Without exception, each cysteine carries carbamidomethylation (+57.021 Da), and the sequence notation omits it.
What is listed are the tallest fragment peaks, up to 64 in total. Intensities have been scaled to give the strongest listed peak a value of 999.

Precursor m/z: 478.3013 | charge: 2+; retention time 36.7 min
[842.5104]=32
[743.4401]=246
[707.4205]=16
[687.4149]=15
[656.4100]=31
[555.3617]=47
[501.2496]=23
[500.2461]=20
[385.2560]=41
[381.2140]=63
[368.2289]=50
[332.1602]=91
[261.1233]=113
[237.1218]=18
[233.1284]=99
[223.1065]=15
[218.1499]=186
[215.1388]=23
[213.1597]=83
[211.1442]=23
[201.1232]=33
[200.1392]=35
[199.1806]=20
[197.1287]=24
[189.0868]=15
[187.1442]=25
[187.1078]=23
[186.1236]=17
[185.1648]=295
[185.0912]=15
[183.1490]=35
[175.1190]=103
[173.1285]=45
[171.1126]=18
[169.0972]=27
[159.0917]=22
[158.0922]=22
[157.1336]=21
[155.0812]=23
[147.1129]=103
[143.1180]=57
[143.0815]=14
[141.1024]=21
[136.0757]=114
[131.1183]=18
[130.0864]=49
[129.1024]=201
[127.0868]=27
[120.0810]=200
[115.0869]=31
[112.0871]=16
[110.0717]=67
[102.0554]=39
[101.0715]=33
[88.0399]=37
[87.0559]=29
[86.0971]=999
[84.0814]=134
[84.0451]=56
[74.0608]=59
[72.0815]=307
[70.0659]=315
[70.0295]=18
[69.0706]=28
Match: IVSTGLPIR
Conf.: 0.99
Could also be: none
PTMs: none
Elemental formula: C43H78N12O12
Theoretical neutral mass: 954.5862 Da
Precursor error: +1.9 ppm
Matched intensity: 57%
Neutral mass: 954.588 Da
Order not shown by the fragments: G5-L6, P7-I8
Peaks accounted for: 86.10 immonium L/I; 70.07 immonium P; 72.08 immonium V; 185.16 a2; 743.44 y7; 175.12 y1; 213.16 b2; 74.06 immonium T; 143.12 GL-CO internal; 368.23 y3-NH3; 555.36 y5; 385.26 y3; 183.15 LP-CO internal; 842.51 y8; 656.41 y6; 169.10 VS-H2O internal; 211.14 LP internal; 187.11 VS internal; 158.09 y1-NH3; 171.11 GL internal; 112.09 immonium R-NH3; 189.09 ST internal

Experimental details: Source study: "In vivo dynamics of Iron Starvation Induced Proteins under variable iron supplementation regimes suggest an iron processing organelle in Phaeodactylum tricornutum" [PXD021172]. The sample comes from Phaeodactylum tricornutum. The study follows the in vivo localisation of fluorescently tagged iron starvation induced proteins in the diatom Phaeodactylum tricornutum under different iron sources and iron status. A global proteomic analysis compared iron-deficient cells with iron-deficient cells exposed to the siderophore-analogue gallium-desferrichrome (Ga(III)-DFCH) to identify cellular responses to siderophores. Sample conditions: material: cells. Enzymatic digestion was performed using trypsin. Analysis was carried out on Q Exactive Plus.